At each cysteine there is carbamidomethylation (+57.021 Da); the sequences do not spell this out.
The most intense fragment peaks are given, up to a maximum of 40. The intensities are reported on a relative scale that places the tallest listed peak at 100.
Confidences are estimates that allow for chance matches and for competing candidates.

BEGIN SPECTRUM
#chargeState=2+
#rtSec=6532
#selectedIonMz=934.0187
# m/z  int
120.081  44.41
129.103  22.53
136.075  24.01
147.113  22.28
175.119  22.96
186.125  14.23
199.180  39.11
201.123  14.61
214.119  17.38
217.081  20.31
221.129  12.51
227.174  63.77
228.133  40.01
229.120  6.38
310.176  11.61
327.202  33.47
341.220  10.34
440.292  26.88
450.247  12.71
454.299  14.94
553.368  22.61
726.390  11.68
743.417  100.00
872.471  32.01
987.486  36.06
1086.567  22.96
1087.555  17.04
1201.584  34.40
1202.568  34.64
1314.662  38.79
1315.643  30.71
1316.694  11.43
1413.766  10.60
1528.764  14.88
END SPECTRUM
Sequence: IIINVLDVDEPPVFQR (prob. 0.99)
Modified residues: none
Theoretical neutral mass: 1866.0251 Da
Precursor error: -1.2 ppm
Matched intensity: 71%
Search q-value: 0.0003
Protein: Cadherin-5 (Cdh5, F1M7E5)
Order taken from the database: I3-N4, P11-V13, F14-Q15
Ions assigned: 120.081 -> imm(F), 175.119 -> y1, 186.125 -> internal NV-CO, 199.180 -> a2, 201.123 -> internal LD-CO, 214.119 -> internal NV, 227.174 -> b2, 228.133 -> internal IN, 229.120 -> internal LD, 327.202 -> internal INV, 341.220 -> internal IIN, 450.247 -> y3, 454.299 -> b4, 553.368 -> b5, 726.390 -> y6-NH3, 743.417 -> y6, 872.471 -> y7, 987.486 -> y8, 1086.567 -> y9, 1201.584 -> y10, 1314.662 -> y11

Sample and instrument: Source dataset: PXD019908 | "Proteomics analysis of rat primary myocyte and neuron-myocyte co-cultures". The sample is from Rattus norvegicus. The sample: material: neonatal cardiomyocyte and sympathetic neuron co-culture cells; treatment: co-culture with sympathetic stellate neurons. Protease for the digest: trypsin. Data acquired on Q Exactive.